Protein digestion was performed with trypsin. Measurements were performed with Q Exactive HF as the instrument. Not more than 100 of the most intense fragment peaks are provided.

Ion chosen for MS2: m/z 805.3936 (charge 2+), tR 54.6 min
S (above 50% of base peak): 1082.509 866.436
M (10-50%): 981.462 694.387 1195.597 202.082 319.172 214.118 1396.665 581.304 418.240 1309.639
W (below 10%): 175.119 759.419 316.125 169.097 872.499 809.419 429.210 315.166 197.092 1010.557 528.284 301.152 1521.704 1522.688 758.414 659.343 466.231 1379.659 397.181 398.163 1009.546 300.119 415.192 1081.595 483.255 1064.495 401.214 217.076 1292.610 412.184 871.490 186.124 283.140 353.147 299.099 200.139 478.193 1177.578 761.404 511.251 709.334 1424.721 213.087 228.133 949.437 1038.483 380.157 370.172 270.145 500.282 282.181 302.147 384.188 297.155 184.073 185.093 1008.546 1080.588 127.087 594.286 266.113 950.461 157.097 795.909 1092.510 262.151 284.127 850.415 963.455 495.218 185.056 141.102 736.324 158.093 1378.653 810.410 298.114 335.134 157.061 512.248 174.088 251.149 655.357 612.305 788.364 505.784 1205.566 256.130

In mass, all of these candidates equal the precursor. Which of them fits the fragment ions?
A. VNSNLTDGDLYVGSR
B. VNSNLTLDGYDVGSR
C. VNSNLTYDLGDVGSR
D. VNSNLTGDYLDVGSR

Answer: A
Compare the matched b and y ions: 16 for A, 13 for B, 13 for C and 14 for D.

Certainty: 0.99
Peak labels: 175.119 is y1, 262.151 is y2, 319.172 is y3, 418.240 is y4, 581.304 is y5, 694.387 is y6, 809.419 is y7, 866.436 is y8, 981.462 is y9, 1082.509 is y10, 1195.597 is y11, 1309.639 is y12, 1396.665 is y13, 214.118 is b2, 301.152 is b3, 415.192 is b4, 158.093 is y1-17, 302.147 is y3-17, 401.214 is y4-17, 963.455 is y9-18, 1064.495 is y10-18, 1177.578 is y11-18, 1292.610 is y12-17, 1378.653 is y13-18, 197.092 is b2-17, 283.140 is b3-18, 284.127 is b3-17, 397.181 is b4-18, 398.163 is b4-17, 511.251 is b5-17, 186.124 is a2, 157.097 is int. VG, 174.088 is int. NS-28, 184.073 is int. NS-18, 200.139 is int. NL-28, 202.082 is int. NS, 228.133 is int. NL, 297.155 is int. SNL-18, 298.114 is int. NSN-18, 315.166 is int. SNL, 316.125 is int. NSN, 429.210 is int. NSNL
Another precursor seems to contribute: SPDLDAHLVGENIAR/2 at m/z 803.91, with 185.093 is b2, 300.119 is b3, 659.343 is y6, 736.324 is b7, 758.414 is y7